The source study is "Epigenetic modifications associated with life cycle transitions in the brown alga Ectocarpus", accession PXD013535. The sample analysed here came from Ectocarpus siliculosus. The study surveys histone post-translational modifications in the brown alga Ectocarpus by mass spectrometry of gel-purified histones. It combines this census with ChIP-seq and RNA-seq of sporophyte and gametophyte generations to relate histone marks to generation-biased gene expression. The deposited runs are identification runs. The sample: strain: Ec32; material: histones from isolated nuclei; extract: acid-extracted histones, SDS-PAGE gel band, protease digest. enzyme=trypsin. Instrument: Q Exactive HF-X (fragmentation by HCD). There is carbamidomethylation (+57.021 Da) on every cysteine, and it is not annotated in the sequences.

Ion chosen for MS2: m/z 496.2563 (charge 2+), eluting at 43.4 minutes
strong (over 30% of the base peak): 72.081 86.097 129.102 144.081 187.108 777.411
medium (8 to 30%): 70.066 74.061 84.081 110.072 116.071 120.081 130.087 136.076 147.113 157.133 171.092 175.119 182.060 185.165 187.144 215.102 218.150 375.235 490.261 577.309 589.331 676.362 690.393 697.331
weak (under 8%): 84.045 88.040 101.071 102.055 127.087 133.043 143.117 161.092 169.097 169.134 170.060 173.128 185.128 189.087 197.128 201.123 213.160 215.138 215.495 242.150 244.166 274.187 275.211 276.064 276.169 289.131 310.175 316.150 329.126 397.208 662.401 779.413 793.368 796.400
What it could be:
- DVTSVDLSR (near certain, 99%)
Elemental formula: C40H70N12O17; Calculated monoisotopic mass: 990.4982 Da; Precursor error: -0.1 ppm; Matched intensity: 44%; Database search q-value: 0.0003; Protein's organism: Ectocarpus siliculosus; Measured neutral mass: 990.498 Da
Explained peaks:
  175.119 y1
  375.235 y3
  490.261 y4
  589.331 y5
  676.362 y6
  777.411 y7
  215.102 b2
  316.150 b3
  88.040 a1
  187.108 a2
  161.092 TS-CO internal
  173.128 VT-CO internal
  189.087 TS internal
  201.123 VT internal
  72.081 Imm-V
  74.061 Imm-T
  86.097 Imm-L/I